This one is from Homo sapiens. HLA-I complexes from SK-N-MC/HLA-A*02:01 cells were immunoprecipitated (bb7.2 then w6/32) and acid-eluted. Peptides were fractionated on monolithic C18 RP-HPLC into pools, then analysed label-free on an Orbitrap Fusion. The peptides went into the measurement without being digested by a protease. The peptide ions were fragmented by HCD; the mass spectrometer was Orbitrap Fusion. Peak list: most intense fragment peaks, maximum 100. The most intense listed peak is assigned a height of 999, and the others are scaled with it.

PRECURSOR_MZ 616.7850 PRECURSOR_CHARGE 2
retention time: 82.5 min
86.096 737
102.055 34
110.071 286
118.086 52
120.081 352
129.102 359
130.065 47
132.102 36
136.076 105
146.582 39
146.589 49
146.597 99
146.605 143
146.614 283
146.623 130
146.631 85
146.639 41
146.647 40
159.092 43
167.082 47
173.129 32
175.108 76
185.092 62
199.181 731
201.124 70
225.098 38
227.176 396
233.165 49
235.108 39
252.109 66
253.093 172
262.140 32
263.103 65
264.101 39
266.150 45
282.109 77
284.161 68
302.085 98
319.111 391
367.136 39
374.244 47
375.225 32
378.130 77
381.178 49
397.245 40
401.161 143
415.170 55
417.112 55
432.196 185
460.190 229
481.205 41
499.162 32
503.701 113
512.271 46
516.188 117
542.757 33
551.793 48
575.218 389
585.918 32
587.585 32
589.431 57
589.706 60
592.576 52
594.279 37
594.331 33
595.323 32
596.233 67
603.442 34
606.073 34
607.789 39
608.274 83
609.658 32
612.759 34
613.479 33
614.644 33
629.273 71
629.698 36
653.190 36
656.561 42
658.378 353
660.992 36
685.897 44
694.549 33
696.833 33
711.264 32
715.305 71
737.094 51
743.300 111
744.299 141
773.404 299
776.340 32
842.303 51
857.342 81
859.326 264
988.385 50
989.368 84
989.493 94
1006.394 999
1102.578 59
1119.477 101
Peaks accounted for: 86.10 = Imm-L/I | 110.07 = Imm-H | 120.08 = Imm-F | 199.18 = a2 | 225.10 = int DH-CO | 227.18 = b2 | 235.11 = int FD-CO | 252.11 = int HN | 253.09 = int DH | 263.10 = int FD | 264.10 = y2 | 367.14 = int DHN | 374.24 = b3 | 378.13 = int FDD | 401.16 = y3 | 481.21 = int DIDH | 499.16 = y4-NH3 | 503.70 = y8^2 | 516.19 = y4 | 608.27 = p-NH3^2 | 629.27 = y5 | 744.30 = y6 | 842.30 = y7-NH3 | 859.33 = y7 | 988.39 = y8-H2O | 989.37 = y8-NH3 | 1006.39 = y8 | 1119.48 = y9
Candidates, best first: {"LLFDDIDHNM": 0.99}
Modifications: none
Elemental formula: C54H81N13O18S
Explained intensity: 48%
Source protein: Protein O-GlcNAcase (OGA, O60502)
Protein positions: 171-180
Species: Homo sapiens
Stretches of unproven order: N9-M10